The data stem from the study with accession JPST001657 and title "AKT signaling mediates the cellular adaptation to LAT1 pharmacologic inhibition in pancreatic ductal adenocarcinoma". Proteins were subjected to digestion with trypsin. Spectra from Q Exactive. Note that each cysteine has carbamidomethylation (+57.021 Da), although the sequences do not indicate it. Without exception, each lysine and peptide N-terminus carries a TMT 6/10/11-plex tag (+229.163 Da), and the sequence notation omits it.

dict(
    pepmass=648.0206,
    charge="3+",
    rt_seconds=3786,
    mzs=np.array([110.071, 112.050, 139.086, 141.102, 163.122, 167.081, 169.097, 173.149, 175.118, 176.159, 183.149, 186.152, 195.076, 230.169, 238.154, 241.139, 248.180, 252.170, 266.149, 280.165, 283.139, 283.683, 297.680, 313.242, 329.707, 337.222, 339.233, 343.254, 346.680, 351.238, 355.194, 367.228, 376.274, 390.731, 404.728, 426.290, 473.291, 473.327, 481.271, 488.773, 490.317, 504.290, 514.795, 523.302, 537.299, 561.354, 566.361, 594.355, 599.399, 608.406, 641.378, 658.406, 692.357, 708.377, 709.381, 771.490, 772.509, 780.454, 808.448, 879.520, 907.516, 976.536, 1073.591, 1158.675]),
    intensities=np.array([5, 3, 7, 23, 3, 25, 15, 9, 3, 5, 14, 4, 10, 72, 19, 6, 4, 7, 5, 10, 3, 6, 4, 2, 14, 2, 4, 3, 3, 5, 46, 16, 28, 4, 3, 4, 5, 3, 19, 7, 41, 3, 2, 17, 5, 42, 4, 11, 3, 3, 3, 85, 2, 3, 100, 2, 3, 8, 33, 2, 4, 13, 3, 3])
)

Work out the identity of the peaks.
709.381,b_4
658.406,y_4
230.169,intact tag
355.194,b_4 2+
561.354,y_3
490.317,y_2
808.448,b_5
376.274,y_1
141.102,int. PA-CO
481.271,b_2
367.228,b_1
169.097,int. PA
329.707,y_4 2+
976.536,b_7-H3PO4
594.355,b_3
780.454,a_5
488.773,b_7-H3PO4 2+
241.139,b_2 2+
537.299,b_8-H3PO4 2+
473.291,y_2-NH3
110.071,imm(H)
339.233,a_1
907.516,b_6
297.680,b_3 2+
566.361,a_3
1073.591,b_8-H3PO4
346.680,b_4-NH3 2+
404.728,b_5 2+
283.139,int. PAN
641.378,y_4-NH3
771.490,y_5
692.357,b_4-NH3
879.520,a_6

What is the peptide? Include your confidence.
HNLDVVS[Phospho]PIPANK, 99%

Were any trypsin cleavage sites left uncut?
No, none.